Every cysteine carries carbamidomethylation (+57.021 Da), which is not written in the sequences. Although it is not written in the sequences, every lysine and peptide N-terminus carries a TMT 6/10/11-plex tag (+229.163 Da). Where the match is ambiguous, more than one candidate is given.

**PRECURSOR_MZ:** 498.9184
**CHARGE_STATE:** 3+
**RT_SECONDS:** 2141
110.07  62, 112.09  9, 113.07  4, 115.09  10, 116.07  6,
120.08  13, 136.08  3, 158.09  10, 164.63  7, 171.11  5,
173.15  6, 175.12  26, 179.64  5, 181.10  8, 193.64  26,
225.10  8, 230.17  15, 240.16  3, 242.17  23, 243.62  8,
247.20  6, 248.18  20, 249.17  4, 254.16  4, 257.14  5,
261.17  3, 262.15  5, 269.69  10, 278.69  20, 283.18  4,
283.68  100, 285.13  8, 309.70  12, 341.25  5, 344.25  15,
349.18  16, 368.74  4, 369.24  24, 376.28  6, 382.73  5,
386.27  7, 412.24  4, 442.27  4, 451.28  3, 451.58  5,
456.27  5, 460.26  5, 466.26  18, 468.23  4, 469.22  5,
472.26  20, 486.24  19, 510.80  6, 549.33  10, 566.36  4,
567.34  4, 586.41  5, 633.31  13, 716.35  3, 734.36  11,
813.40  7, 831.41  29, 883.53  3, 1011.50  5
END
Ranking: {"RPT[Phospho]PTFHSSR": 0.99}
Molecular formula: C59[13C]4H101N19[15N]O20P
Error: -0.6 ppm
Cleavages seen: 9 of 9
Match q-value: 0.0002
Protein match: Microtubule-actin cross-linking factor 1, isoforms 6/7 (MACF1, O94854)
Protein positions: 3398-3407
Order taken from the database: none
Fragment assignments:
110.07 immonium H
112.09 immonium R-NH3
120.08 immonium F
158.09 y1-NH3
175.12 y1
193.64 b1(2+)
225.10 HS internal
230.17 tag ion
242.17 b2(2+)
243.62 y4(2+)
257.14 FH-CO internal
262.15 y2
283.68 b3-H3PO4(2+)
285.13 FH internal
349.18 y3
382.73 b5-H3PO4(2+)
386.27 b1
456.27 b6-H3PO4(2+)
466.26 p-H3PO4(3+)
468.23 y4-H2O
469.22 y4-NH3
486.24 y4
566.36 b3-H3PO4
633.31 y5
716.35 y6-H2O
734.36 y6
813.40 y7-H2O
831.41 y7
1011.50 y9-H3PO4

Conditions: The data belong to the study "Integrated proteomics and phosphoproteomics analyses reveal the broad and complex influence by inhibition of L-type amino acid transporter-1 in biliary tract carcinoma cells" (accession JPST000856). The sample derives from Homo sapiens. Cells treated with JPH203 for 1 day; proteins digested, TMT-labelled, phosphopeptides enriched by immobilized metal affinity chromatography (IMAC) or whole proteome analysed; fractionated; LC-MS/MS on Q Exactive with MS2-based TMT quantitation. Experimental condition: strain: HuCCT1; material: biliary tract cancer cells; extract: IMAC phosphopeptide enrichment. Enzyme: trypsin. The data come from Q Exactive.